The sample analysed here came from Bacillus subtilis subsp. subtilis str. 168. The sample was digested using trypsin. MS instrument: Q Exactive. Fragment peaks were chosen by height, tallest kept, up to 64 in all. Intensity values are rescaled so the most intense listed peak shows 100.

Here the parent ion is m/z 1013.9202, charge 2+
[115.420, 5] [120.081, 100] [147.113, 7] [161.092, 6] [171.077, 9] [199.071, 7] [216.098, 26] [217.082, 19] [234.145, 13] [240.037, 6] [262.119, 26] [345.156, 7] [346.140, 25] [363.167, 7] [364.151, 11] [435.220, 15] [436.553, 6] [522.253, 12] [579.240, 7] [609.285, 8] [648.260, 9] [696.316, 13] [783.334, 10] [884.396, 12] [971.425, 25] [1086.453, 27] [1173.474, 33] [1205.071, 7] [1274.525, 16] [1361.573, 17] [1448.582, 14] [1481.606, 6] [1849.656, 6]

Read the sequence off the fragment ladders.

With a charge of 2+, the precursor at m/z 1013.9202 amounts to 2025.826 Da as a neutral molecule.

y series | from C-terminus | start H2O + H+ (19.018):
y1 147.113: +128.095 = K
y2 234.145: +87.032 = S
y4 435.220: +201.075 = maybe N + S; order not shown
y5 522.253: +87.033 = S
y6 609.285: +87.032 = S
y7 696.316: +87.031 = S
y8 783.334: +87.018 = S
y9 884.396: +101.062 = T
y10 971.425: +87.029 = S
y11 1086.453: +115.028 = perhaps D
y12 1173.474: +87.021 = S
y13 1274.525: +101.051 = T
y14 1361.573: +87.048 = S
From: last y ion; to: whole peptide (MH+); difference: 665.26 = an unread stretch

b ladder as read from the N-terminus, with a proton (1.007) as the base:
b2 217.082: +216.075 = maybe C + L/I, or D + T, or E + S; order not shown
b3 364.151: +147.069 = F
b5 579.240: +215.089 = maybe N + T, or Q + S; order not shown

Joining the ladders at b 579.240 and y 1361.573: 87.03 = S

Reading, N- to C-terminus: [216.075 Da]F[215.089 Da]SSTS[115.028 Da]STSSSS[201.075 Da]SK (unresolved stretches are given as masses).

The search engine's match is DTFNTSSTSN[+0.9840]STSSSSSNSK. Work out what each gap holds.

Gap 216.075 -> DT (216.075)
Gap 215.089 -> NT (215.091)
Gap 115.028 -> N[+0.9840] (115.027)
Gap 201.075 -> SN (201.075)
Its calculated mass is 2025.825 Da, and the precursor gives 2025.826.

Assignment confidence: firm, 99%
Fragment assignments:
147.113 → y1
234.145 → y2
435.220 → y4
522.253 → y5
609.285 → y6
696.316 → y7
783.334 → y8
884.396 → y9
971.425 → y10
1086.453 → y11
1173.474 → y12
1274.525 → y13
1361.573 → y14
1448.582 → y15
217.082 → b2
364.151 → b3
579.240 → b5
199.071 → b2-H2O
346.140 → b3-H2O
648.260 → b6-H2O
216.098 → int(NT)
262.119 → int(FN)
345.156 → int(TFN-H2O)
363.167 → int(TFN)
120.081 → imm F